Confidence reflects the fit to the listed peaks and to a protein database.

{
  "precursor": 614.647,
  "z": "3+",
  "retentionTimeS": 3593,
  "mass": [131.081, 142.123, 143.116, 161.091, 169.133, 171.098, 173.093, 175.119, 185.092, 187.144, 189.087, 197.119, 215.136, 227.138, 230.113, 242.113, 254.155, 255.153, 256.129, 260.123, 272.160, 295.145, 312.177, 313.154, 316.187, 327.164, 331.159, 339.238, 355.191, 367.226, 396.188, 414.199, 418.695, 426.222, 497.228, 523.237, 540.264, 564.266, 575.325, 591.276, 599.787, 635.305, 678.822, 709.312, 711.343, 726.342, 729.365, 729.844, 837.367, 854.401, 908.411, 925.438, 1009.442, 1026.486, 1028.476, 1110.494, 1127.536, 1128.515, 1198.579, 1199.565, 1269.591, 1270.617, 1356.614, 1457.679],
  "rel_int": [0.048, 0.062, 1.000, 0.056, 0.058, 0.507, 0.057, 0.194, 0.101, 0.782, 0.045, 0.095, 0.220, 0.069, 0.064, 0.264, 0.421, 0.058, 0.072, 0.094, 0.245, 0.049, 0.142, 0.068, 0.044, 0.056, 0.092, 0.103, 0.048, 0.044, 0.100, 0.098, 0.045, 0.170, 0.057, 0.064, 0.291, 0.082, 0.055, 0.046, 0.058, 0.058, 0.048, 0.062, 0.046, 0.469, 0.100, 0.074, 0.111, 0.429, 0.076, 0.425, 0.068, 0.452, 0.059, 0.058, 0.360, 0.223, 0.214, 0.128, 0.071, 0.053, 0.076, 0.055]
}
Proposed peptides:
* GITITSAATTAQWNNHR | 0.99
Modified residues: none | Chemical formula: C78H124N26O26 | Theoretical neutral mass: 1840.9180 Da | Backbone bonds with an ion: 14 of 16 | Protein: Elongation factor G (fusA, Q04MH7) | Position in protein: 60-76 | Precursor neutral mass: 1840.919 Da | Stretches of unproven order: G1-T3
Ion assignments: y1 = 175.119 | y2 = 312.177 | y3 = 426.222 | y4 = 540.264 | y5 = 726.342 | y6 = 854.401 | y7 = 925.438 | y8 = 1026.486 | y9 = 1127.536 | y9(2+) = 564.266 | y10 = 1198.579 | y10(2+) = 599.787 | y11 = 1269.591 | y11(2+) = 635.305 | y12(2+) = 678.822 | y13 = 1457.679 | b3 = 272.160 | y4-NH3 = 523.237 | y5-NH3 = 709.312 | y6-NH3 = 837.367 | y7-NH3 = 908.411 | y9-NH3 = 1110.494 | y10-NH3(2+) = 591.276 | a2 = 143.116 | int(TS-CO) = 161.091 | int(AT) = 173.093 | int(TS) = 189.087 | int(SAA) = 230.113 | int(TSA-H2O) = 242.113 | int(TSA) = 260.123 | int(TIT) = 316.187 | int(TSAA) = 331.159

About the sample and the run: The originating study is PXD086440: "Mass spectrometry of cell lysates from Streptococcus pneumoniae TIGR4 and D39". The study's record names Streptococcus pneumoniae TIGR4 and Streptococcus pneumoniae D39. Conditions of this sample: strain: TIGR4; genotype: wild type; material: cell lysate; extract: size-exclusion fractions 4-5, >10 kDa, SDS-PAGE band. Proteolysis: trypsin. Instrument for these spectra: Q Exactive HF.